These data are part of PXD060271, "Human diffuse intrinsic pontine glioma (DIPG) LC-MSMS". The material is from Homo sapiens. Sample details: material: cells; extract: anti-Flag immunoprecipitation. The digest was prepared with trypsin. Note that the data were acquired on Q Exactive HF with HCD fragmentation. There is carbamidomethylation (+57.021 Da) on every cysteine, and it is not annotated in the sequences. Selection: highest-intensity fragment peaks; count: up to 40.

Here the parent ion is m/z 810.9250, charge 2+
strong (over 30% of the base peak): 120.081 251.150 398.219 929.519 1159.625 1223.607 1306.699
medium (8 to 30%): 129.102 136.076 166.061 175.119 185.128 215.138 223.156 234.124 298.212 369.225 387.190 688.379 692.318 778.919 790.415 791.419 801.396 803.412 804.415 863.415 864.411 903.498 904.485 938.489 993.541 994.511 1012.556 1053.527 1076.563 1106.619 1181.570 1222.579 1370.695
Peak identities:
| m/z | ion |
|---|---|
| 175.119 | y1 +R |
| 929.519 | y9 |
| 1076.563 | y10 +M(ox) |
| 1370.695 | y12 +FF |
| 251.150 | b2 +LH |
| 398.219 | b3 +F |
| 692.318 | b5 +FM(ox) |
| 1012.556 | y10-CH4SO |
| 1159.625 | y11-CH4SO |
| 1306.699 | y12-CH4SO |
| 223.156 | a2 |
| 778.919 | precursor-CH4SO++ |
| 215.138 | internal LT |
| 120.081 | immonium F |
Rank 1: LHFFM(ox)PGFAPLTAR
Confidence: probable, 90%
Competing matches: none found
Modified residues: oxidation on M5 | Molecular formula: C78H113N19O17S | Calculated mass: 1619.8283 Da | Precursor mass error: +4.4 ppm | Matched intensity: 56% | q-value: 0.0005 | From protein: Tubulin beta-3 chain (TUBB3, Q13509) | Residues: 263-276 | Neutral mass: 1619.835 Da | Stretches of unproven order: L1-H2, P6-A13